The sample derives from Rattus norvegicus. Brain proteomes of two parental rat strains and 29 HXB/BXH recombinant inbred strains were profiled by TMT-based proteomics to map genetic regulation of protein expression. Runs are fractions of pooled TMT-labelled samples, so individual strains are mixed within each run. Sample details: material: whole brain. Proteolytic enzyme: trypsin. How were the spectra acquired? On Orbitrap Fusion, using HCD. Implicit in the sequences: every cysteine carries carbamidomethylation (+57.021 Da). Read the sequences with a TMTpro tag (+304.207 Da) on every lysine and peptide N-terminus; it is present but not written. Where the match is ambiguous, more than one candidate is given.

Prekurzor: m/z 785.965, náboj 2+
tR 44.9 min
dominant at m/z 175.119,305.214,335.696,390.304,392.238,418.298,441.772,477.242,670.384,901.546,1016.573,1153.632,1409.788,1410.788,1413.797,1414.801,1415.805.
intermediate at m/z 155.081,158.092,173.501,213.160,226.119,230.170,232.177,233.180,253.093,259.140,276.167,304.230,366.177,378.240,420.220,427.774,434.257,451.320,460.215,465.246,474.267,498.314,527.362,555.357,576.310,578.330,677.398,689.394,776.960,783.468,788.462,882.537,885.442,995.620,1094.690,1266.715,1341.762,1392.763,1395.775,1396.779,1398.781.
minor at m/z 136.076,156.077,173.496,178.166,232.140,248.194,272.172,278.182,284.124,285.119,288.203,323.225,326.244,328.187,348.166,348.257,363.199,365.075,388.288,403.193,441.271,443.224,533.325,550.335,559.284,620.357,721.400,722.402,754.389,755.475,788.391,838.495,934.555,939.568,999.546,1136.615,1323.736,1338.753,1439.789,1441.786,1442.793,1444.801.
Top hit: IHDIVLVGGSTR
ID confidence: 70%
Other contenders: IHDLVLVGGSTR [30%]
The sequence fits with Ile and with Leu.
Observed mass: 1569.915 Da
Explained peaks, taking the likeliest candidate:
- 158.092: y_1-NH3
- 175.119: y_1
- 213.160: IV internal
- 253.093: HD internal
- 259.140: y_2-NH3
- 276.167: y_2
- 305.214: intact tag
- 326.244: IVL internal
- 328.187: DIV internal
- 363.199: y_3
- 366.177: HDI internal
- 390.304: a_1
- 403.193: y_4-NH3
- 418.298: b_1
- 420.220: y_4
- 441.271: DIVL internal
- 460.215: y_5-NH3
- 465.246: HDIV internal
- 477.242: y_5
- 498.314: b_6 2+
- 527.362: a_2
- 555.357: b_2
- 559.284: y_6-NH3
- 576.310: y_6
- 670.384: b_3
- 689.394: y_7
- 755.475: a_4
- 776.960: p-H2O 2+
- 783.468: b_4
- 788.462: y_8
- 882.537: b_5
- 901.546: y_9
- 995.620: b_6
- 999.546: y_10-NH3
- 1016.573: y_10
- 1094.690: b_7
- 1136.615: y_11-NH3
- 1153.632: y_11